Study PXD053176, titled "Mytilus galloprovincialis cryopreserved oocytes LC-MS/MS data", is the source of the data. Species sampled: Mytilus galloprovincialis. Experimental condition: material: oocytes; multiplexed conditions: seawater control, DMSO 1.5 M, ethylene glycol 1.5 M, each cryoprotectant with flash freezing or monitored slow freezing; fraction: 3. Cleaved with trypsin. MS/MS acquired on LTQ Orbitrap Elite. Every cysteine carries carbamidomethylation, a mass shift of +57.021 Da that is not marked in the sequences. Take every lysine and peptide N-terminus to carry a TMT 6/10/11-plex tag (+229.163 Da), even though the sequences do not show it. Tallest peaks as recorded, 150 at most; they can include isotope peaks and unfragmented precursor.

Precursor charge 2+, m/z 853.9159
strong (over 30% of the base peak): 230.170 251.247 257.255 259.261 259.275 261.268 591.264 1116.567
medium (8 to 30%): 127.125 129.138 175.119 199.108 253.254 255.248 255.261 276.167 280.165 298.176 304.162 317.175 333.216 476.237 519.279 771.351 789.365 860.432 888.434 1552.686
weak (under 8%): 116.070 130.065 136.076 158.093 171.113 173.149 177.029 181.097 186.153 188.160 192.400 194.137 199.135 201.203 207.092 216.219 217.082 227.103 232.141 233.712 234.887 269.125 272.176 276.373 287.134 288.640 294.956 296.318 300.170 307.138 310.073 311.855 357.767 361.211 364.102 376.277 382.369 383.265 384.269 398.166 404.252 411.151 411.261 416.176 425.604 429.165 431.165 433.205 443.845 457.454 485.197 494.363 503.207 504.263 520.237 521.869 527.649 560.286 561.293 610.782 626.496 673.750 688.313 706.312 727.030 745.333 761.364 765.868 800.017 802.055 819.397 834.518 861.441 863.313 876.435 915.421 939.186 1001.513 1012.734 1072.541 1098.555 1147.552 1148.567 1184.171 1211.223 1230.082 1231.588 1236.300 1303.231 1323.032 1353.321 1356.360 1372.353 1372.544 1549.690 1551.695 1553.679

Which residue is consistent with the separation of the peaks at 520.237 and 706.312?
The gap is 186.075, which matches tryptophan (W), residue mass 186.079.

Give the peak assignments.
1116.567 y9, 591.264 b3, 230.170 whole tag, 175.119 y1, 127.125 tag reporter, 789.365 b5, 129.138 tag reporter, 476.237 b2, 888.434 b6, 304.162 y2, 298.176 int PTV, 333.216 a1, 280.165 int PTV-18, 771.351 b5-18, 819.397 y6, 520.237 y4, 1001.513 b7, 158.093 y1-17, 706.312 y5, 1231.588 y10, 361.211 b1, 1098.555 y9-18, 411.261 int PTVL, 433.205 y3, 287.134 y2-17, 688.313 b4, 503.207 y4-17, 416.176 y3-17

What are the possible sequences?
1. MDDPTVLWSEER (confident, 99%)

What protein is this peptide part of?
Peptide chain release factor subunit 3 (MGAL_10B041254, A0A8B6GPZ6), residues 307 to 318.

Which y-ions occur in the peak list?
y1, y2, y3, y4, y5, y6, y9 and y10.